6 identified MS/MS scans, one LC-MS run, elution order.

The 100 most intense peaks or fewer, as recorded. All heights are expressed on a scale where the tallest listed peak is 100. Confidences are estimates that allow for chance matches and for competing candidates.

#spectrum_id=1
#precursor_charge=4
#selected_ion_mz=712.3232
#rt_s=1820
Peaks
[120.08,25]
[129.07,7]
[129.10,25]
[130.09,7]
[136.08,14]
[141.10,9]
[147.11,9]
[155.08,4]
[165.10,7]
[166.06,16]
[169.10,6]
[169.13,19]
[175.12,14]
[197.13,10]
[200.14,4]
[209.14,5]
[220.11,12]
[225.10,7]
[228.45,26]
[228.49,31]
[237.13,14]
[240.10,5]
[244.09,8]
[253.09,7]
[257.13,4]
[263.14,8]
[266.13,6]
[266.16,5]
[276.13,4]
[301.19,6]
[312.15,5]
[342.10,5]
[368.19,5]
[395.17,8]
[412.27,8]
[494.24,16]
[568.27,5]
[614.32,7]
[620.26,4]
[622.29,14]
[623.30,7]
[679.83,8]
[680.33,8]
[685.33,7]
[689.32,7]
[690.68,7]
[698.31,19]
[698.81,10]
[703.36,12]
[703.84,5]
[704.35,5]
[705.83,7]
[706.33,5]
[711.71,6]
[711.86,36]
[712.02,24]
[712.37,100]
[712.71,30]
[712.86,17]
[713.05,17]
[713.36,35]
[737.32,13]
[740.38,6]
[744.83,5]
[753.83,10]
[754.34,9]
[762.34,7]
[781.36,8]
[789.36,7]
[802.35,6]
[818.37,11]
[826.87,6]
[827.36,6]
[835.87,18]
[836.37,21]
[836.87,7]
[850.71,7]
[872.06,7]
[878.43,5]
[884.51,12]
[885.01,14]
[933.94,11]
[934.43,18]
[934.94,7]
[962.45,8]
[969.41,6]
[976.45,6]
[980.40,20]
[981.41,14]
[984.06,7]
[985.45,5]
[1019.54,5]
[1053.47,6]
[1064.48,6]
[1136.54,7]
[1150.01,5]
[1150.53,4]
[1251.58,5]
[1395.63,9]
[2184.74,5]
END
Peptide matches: {"HQEVQDQDPVFQGSDSSGYQSDHKK": "very high"}
Monoisotopic mass: 2845.2539 Da | Bonds covered: 14 of 24 | Measured neutral mass: 2845.264 Da
Assigned peaks: 120.08 Imm-F, 129.10 y1-H2O, 130.09 y1-NH3, 136.08 Imm-Y, 147.11 y1, 266.13 b2, 395.17 b3, 412.27 y3, 494.24 b4, 614.32 y5, 622.29 b5, 623.30 b5 isotope, 689.32 y13-H2O^2+, 698.31 y13^2+, 737.32 b6, 753.83 y14-NH3^2+, 762.34 y14^2+, 789.36 b14-H2O^2+, 826.87 y15-H2O^2+, 827.36 y15-NH3^2+, 835.87 y15^2+, 836.37 y15^2+ isotope, 836.87 y15^2+ 2nd isotope, 933.94 y17^2+, 980.40 b8, 981.41 b8 isotope, 1136.54 y10, 1251.58 y11, 1395.63 y13

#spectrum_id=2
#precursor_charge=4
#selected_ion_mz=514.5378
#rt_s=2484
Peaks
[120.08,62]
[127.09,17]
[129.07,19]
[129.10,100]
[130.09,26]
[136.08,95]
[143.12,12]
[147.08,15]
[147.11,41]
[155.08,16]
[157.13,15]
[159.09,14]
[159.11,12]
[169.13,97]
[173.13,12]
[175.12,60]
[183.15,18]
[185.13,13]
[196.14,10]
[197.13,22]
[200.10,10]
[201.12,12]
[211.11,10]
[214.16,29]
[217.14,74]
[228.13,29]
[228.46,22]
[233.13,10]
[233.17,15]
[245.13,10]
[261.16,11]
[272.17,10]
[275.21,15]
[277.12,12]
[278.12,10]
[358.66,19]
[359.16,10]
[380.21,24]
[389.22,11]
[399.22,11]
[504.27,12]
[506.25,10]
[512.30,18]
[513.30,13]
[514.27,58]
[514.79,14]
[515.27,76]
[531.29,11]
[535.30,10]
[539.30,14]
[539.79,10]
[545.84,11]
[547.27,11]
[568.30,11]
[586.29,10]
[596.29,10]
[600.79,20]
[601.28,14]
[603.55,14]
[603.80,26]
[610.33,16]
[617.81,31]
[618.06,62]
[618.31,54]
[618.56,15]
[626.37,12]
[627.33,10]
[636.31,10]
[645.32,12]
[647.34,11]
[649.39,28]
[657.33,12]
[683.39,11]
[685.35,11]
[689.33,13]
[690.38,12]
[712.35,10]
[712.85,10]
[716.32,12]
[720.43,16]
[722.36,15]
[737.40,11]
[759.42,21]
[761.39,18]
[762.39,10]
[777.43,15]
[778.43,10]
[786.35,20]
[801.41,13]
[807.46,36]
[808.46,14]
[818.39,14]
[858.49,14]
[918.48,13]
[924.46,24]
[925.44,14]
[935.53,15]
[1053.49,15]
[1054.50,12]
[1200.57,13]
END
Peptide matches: {"IMPIQHTLSVQSASSTVKK": "high"}
Monoisotopic mass: 2054.1194 Da | Bonds covered: 8 of 18 | Measured neutral mass: 2054.122 Da
Assigned peaks: 129.10 y1-H2O, 130.09 y1-NH3, 147.11 y1, 159.11 y4^3+, 217.14 y6^3+, 245.13 b2, 275.21 y2, 649.39 y6, 720.43 y7, 807.46 y8, 808.46 y8 isotope, 918.48 y9-NH3, 935.53 y9

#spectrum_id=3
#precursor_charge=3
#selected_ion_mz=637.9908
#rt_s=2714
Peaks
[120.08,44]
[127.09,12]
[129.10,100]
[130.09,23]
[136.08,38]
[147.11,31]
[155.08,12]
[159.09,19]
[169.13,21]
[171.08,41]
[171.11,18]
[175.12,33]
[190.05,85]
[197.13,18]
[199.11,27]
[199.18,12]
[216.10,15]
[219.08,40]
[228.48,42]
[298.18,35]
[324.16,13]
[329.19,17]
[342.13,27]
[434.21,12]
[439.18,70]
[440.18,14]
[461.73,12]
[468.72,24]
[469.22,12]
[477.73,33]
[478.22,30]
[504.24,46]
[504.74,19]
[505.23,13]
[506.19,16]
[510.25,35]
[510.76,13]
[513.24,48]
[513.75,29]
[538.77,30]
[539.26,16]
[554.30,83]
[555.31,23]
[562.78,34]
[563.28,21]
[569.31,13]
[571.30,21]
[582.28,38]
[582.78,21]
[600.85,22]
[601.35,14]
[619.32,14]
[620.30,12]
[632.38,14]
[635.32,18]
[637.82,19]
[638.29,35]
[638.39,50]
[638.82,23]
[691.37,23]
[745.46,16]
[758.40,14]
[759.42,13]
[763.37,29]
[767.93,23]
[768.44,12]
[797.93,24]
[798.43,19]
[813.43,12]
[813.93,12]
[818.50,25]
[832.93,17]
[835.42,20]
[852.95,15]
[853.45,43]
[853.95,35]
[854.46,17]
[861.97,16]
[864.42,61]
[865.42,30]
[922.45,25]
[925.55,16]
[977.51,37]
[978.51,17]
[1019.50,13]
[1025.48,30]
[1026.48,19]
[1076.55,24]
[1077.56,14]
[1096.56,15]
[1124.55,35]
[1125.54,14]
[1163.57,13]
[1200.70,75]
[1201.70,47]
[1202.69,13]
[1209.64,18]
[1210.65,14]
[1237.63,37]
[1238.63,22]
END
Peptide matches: {"[Acetyl]-M[Oxidation]QGEAHPSASLIDRTIK": "very high"}
Monoisotopic mass: 1910.9520 Da | Bonds covered: 6 of 16 | Measured neutral mass: 1910.951 Da
Assigned peaks: 129.10 y1-H2O, 130.09 y1-NH3, 147.11 y1, 190.05 b1, 440.18 b4-CH4SO, 600.85 y11^2+, 601.35 y11^2+ isotope, 632.38 y5, 745.46 y6, 797.93 y15^2+, 798.43 y15^2+ isotope, 852.95 y16-H2O^2+, 853.45 y16-NH3^2+, 853.95 y16-NH3^2+ isotope, 854.46 y16-NH3^2+ 2nd isotope, 861.97 y16^2+, 1200.70 y11, 1201.70 y11 isotope, 1202.69 y11 2nd isotope
Likely also present: AHREMLESAVLPPEDMSQSGPSGSHPQGPR [z=5] - 175.12 y1, 554.30 y5, 691.37 y6, 835.42 y8, 922.45 y9, 1019.50 y10, 1025.48 b9, 1124.55 b10

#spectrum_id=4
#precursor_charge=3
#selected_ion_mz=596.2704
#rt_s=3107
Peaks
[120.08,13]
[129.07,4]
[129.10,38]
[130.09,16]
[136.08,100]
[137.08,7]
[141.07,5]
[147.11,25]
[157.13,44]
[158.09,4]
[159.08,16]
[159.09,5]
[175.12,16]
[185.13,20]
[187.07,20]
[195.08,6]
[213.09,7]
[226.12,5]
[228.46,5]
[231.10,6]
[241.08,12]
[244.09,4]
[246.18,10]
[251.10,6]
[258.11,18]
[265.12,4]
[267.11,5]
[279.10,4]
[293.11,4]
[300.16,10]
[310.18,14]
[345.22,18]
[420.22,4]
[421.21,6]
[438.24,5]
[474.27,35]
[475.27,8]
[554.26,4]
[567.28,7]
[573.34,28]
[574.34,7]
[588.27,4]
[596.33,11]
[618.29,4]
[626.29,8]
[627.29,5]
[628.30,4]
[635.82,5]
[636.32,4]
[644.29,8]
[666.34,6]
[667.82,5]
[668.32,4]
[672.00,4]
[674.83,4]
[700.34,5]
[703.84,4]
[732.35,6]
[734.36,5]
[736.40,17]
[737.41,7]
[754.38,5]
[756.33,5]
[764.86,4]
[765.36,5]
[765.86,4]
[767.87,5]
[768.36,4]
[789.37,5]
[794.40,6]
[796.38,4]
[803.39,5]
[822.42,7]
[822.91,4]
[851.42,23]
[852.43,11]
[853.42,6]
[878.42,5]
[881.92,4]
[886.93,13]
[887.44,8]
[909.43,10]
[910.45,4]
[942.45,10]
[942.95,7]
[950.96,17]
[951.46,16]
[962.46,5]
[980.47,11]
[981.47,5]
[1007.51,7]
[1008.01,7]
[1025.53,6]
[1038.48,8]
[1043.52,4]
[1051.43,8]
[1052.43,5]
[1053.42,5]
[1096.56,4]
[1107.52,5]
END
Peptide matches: {"EEEETRQMYDMVVK": "very high"}
Monoisotopic mass: 1785.7913 Da | Bonds covered: 6 of 13 | Measured neutral mass: 1785.789 Da
Assigned peaks: 129.10 y1-H2O, 130.09 y1-NH3, 136.08 Imm-Y, 137.08 Imm-Y isotope, 147.11 y1, 231.10 a2, 241.08 b2-H2O, 246.18 y2, 635.82 y10^2+, 636.32 y10^2+ isotope, 700.34 y11^2+, 754.38 y6, 764.86 y12^2+, 765.36 y12^2+ isotope, 765.86 y12^2+ 2nd isotope
Likely also present: LADALQELRAQHEDQVEQYK [z=4] - 185.13 b2, 300.16 b3, 310.18 y2, 438.24 y3, 567.28 y4, 794.40 y6, 909.43 y7, 1038.48 y8

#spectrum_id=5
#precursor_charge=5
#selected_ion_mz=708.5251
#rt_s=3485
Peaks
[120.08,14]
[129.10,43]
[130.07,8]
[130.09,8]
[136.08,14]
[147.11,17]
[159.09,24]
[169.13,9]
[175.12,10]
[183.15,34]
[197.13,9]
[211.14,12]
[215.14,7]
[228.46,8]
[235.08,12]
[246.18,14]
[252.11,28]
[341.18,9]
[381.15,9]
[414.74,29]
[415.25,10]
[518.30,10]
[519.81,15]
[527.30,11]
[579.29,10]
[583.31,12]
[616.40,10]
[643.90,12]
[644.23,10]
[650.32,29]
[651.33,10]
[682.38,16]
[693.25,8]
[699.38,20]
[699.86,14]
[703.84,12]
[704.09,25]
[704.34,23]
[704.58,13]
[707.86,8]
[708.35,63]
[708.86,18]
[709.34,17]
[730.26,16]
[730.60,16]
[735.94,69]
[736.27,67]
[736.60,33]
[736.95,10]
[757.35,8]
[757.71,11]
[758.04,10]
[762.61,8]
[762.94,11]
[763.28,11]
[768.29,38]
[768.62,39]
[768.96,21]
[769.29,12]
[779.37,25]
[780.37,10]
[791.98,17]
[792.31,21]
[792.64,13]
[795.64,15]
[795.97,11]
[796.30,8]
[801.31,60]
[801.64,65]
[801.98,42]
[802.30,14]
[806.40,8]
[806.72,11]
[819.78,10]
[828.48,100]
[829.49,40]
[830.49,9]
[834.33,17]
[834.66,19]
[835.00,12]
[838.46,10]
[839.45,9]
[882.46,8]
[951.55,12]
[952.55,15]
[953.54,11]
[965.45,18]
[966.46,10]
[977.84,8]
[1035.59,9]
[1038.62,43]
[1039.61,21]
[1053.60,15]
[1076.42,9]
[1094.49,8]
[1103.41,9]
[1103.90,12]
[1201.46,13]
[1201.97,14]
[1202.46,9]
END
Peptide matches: {"NHETDGGSAHGDDDDDGPHFEPVVPLPDKIEVK": "very high"}
Monoisotopic mass: 3537.5920 Da | Bonds covered: 12 of 32 | Measured neutral mass: 3537.589 Da
Assigned peaks: 120.08 Imm-F, 129.10 y1-H2O, 130.09 y1-NH3, 147.11 y1, 169.13 internal-PV-CO, 183.15 internal-PL-CO, 197.13 internal-PV, 211.14 internal-PL, 235.08 b2-NH3, 246.18 y2, 252.11 b2, 341.18 internal-PDK, 381.15 b3, 414.74 y7^2+, 415.25 y7^2+ isotope, 519.81 y9^2+, 583.31 internal-PDKIE, 616.40 y5, 643.90 b19^3+, 682.38 internal-PDKIEV, 693.25 b7-H2O, 735.94 b21^3+, 736.27 b21^3+ isotope, 736.60 b21^3+ 2nd isotope, 768.29 b22^3+, 768.62 b22^3+ isotope, 768.96 b22^3+ 2nd isotope, 769.29 b22^3+ 3rd isotope, 801.31 b23^3+, 801.64 b23^3+ isotope, 801.98 b23^3+ 2nd isotope, 819.78 b16^2+, 828.48 y7, 829.49 y7 isotope, 830.49 y7 2nd isotope, 834.33 b24^3+, 834.66 b24^3+ isotope, 835.00 b24^3+ 2nd isotope, 1038.62 y9, 1103.41 b21^2+, 1201.46 b23^2+, 1201.97 b23^2+ isotope

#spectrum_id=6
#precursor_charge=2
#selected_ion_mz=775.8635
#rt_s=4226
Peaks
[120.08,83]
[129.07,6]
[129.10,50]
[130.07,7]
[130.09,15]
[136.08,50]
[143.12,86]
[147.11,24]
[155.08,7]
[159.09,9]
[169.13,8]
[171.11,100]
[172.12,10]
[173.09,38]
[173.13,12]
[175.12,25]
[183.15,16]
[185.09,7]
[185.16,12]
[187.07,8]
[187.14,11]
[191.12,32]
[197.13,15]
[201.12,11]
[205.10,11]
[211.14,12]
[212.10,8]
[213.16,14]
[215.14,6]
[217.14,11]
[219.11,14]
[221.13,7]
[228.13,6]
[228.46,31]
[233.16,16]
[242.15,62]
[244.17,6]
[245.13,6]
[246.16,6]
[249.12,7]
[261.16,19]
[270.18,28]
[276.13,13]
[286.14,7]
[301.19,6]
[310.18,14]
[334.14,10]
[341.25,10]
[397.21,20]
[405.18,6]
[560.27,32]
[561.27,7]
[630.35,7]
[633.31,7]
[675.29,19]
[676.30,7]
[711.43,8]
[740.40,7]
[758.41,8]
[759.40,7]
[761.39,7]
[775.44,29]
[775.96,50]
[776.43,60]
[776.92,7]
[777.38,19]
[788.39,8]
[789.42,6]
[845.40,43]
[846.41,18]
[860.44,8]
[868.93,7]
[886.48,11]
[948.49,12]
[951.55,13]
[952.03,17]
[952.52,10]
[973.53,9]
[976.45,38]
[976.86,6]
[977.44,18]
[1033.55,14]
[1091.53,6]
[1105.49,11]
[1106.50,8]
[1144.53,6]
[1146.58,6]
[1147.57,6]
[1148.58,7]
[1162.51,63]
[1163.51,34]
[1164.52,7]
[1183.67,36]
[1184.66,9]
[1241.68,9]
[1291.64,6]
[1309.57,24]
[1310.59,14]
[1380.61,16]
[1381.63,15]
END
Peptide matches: {"AVAFGEMGLDYSYK": "very high"}
Monoisotopic mass: 1549.7123 Da | Bonds covered: 11 of 13 | Measured neutral mass: 1549.712 Da
Assigned peaks: 120.08 Imm-F, 129.10 y1-H2O, 130.09 y1-NH3, 136.08 Imm-Y, 143.12 a2, 147.11 y1, 171.11 b2, 172.12 b2 isotope, 187.07 internal-GE, 191.12 internal-AF-CO, 205.10 internal-FG, 219.11 internal-AF, 242.15 b3, 276.13 internal-AFG, 310.18 y2, 334.14 internal-FGE, 397.21 y3, 405.18 internal-AFGE, 560.27 y4, 561.27 y4 isotope, 675.29 y5, 676.30 y5 isotope, 845.40 y7, 846.41 y7 isotope, 976.45 y8, 1105.49 y9, 1162.51 y10, 1163.51 y10 isotope, 1164.52 y10 2nd isotope, 1309.57 y11, 1380.61 y12, 1381.63 y12 isotope

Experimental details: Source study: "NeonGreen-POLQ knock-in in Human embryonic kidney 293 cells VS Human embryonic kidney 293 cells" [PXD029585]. Source species: Homo sapiens. Nuclear extracts (5 mg) immunoprecipitated with mNeonGreen-Trap magnetic agarose beads, on-bead trypsin/LysC digestion, C18 StageTip desalting; label-free nanoLC-MS/MS on Orbitrap Exploris 480. Sample details: strain: HEK-293T; material: nuclear extract; extract: mNeonGreen-Trap immunoprecipitation. Digestion enzyme: trypsin. Fragment spectra were generated by HCD and measured on Orbitrap Exploris 480.